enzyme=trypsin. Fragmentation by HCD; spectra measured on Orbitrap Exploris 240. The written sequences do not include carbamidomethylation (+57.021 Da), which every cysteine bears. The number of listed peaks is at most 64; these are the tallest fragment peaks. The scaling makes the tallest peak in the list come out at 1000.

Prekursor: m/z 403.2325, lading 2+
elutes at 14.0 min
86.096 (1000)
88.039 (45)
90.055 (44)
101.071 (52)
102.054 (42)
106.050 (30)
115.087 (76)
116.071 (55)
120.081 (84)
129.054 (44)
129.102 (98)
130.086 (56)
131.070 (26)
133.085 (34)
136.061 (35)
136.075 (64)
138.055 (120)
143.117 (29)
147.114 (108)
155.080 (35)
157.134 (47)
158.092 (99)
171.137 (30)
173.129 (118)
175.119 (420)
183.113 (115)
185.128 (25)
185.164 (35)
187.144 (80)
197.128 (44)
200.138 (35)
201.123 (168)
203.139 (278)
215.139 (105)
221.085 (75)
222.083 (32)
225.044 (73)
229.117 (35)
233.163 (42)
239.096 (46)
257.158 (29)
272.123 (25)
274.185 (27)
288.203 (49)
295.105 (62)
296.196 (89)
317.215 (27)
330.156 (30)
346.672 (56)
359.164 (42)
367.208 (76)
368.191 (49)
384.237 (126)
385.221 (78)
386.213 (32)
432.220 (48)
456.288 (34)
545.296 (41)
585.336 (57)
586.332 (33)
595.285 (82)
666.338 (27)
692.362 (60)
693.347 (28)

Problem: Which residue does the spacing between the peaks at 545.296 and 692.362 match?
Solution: The distance between the peaks is 147.066, which fits the residue mass of phenylalanine (F), 147.068.

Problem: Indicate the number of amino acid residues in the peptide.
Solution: Its length is 8 residues.

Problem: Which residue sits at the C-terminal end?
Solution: Lysine, symbol K.

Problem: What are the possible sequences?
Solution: IFNGGAVK
Confidence: high

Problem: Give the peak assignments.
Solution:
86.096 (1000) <Imm-L/I>
88.039 (45) <?>
90.055 (44) <?>
101.071 (52) <?>
102.054 (42) <?>
106.050 (30) <?>
115.087 (76) <?>
116.071 (55) <?>
120.081 (84) <Imm-F>
129.054 (44) <?>
129.102 (98) <y1-H2O>
130.086 (56) <y1-NH3>
131.070 (26) <?>
133.085 (34) <?>
136.061 (35) <?>
136.075 (64) <?>
138.055 (120) <?>
143.117 (29) <?>
147.114 (108) <y1>
155.080 (35) <?>
157.134 (47) <?>
158.092 (99) <?>
171.137 (30) <?>
173.129 (118) <?>
175.119 (420) <?>
183.113 (115) <?>
185.128 (25) <?>
185.164 (35) <?>
187.144 (80) <?>
197.128 (44) <?>
200.138 (35) <?>
201.123 (168) <?>
203.139 (278) <?>
215.139 (105) <?>
221.085 (75) <?>
222.083 (32) <?>
225.044 (73) <?>
229.117 (35) <?>
233.163 (42) <a2>
239.096 (46) <?>
257.158 (29) <?>
272.123 (25) <?>
274.185 (27) <?>
288.203 (49) <?>
295.105 (62) <?>
296.196 (89) <?>
317.215 (27) <y3>
330.156 (30) <?>
346.672 (56) <?>
359.164 (42) <?>
367.208 (76) <?>
368.191 (49) <?>
384.237 (126) <?>
385.221 (78) <?>
386.213 (32) <?>
432.220 (48) <b4>
456.288 (34) <?>
545.296 (41) <y6>
585.336 (57) <?>
586.332 (33) <?>
595.285 (82) <?>
666.338 (27) <?>
692.362 (60) <y7>
693.347 (28) <?>

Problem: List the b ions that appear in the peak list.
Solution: b4.

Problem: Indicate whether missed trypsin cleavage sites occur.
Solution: None were missed.

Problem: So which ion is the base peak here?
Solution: The signal at m/z 86.096 is annotated Imm-L/I: the immonium ion of leucine or isoleucine.